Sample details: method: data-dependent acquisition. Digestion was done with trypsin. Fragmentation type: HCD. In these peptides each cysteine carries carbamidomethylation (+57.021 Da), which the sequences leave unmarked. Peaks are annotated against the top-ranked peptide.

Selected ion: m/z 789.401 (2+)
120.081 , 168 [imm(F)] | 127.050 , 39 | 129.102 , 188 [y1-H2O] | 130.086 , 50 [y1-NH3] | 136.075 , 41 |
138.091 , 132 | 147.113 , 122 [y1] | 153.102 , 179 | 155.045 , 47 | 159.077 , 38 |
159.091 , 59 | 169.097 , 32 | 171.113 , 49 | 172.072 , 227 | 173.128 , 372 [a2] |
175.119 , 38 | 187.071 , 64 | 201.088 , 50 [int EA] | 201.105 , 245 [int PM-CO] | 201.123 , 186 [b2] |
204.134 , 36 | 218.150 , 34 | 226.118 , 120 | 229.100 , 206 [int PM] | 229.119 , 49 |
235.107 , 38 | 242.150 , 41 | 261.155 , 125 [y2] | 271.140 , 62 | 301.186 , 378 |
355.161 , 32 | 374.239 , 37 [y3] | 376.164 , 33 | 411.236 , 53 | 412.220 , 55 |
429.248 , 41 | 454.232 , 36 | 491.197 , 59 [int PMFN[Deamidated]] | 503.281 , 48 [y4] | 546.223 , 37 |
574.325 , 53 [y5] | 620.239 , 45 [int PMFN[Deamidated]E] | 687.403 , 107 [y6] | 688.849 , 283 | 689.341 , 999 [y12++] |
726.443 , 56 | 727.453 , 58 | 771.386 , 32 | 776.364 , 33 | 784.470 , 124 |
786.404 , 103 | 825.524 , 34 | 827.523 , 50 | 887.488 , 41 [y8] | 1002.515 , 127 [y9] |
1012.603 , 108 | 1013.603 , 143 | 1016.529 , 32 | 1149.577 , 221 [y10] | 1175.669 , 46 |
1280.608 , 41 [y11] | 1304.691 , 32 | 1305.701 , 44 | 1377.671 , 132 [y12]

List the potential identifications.
1. TVPMFN[Deamidated]EALAELNK (confidence 99%)

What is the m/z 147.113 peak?
The peak at m/z 147.113 belongs to y1, i.e. the last residue (K), charge 1+.

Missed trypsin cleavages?
Zero.

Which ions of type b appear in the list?
b2.